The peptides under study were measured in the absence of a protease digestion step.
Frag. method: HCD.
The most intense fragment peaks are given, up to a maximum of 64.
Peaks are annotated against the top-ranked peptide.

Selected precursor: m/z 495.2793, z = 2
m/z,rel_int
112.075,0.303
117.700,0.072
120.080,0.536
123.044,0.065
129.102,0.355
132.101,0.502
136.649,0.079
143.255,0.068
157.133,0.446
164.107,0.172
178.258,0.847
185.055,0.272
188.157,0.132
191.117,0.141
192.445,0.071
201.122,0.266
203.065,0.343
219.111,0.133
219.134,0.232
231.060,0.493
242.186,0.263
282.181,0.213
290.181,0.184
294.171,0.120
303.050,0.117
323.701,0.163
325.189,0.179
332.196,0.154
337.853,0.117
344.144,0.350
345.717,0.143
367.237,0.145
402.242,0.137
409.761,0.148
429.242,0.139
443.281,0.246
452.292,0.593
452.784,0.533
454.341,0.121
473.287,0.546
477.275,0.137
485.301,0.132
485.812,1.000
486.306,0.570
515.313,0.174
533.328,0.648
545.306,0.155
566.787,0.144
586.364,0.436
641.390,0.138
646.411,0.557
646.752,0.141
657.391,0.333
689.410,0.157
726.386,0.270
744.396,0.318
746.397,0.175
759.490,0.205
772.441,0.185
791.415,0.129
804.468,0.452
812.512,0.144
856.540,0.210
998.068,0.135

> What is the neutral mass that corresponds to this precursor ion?
M = (m/z − 1.00728) × 2 = 988.544 Da.

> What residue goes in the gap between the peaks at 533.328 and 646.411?
Between the peaks lies a gap of 113.083, matching leucine or isoleucine (L/I), for which the residue mass is 113.084.

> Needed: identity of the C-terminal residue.
Leucine or isoleucine (L/I).

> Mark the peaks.
132.101 [y1 +L] | 219.134 [y2 +S] | 533.328 [y5 +KVS] | 646.411 [y6 +L] | 759.490 [y7 +L] | 231.060 [b2 +DD] | 344.144 [b3 +L] | 201.122 [y2-H2O] | 515.313 [y5-H2O] | 203.065 [a2]

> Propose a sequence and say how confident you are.
DDLLKVSSL
Probability correct: 99%